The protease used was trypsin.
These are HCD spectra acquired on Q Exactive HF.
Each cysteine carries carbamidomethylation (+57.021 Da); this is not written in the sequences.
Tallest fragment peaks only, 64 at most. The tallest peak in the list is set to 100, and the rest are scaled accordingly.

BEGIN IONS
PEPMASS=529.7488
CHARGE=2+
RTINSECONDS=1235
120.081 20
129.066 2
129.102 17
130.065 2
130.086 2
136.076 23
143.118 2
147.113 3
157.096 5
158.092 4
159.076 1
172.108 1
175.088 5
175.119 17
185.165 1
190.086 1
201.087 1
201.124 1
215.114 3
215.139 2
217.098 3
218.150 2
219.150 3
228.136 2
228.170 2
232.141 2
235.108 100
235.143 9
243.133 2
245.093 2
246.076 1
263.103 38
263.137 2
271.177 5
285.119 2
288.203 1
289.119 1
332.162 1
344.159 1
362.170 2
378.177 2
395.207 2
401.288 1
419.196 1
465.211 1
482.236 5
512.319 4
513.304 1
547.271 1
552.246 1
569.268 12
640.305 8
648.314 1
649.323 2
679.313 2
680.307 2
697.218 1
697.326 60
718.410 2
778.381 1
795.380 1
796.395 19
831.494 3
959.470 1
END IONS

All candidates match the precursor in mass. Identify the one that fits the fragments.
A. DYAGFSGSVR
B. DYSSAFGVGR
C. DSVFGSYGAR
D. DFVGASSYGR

D
How many b and y ions does each candidate match? 1 for A, 2 for B, 1 for C and 11 for D.

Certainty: very strong
Ion assignments: a2 235.108 | y7 697.326 | b2 263.103 | Imm-Y 136.076 | Imm-F 120.081 | y8 796.395 | int VG-CO 129.102 | y1 175.119 | y5 569.268 | y6 640.305 | int VG 157.096 | y4 482.236 | y1-NH3 158.092 | y2-NH3 215.114 | y3-NH3 378.177 | y7-H2O 679.313 | y2 232.141 | y7-NH3 680.307 | y3 395.207 | int VGA 228.136 | b3 362.170 | int GA 129.066 | b2-H2O 245.093 | y8-H2O 778.381 | b3-H2O 344.159 | y5-NH3 552.246 | int AS 159.076 | y4-NH3 465.211 | b4 419.196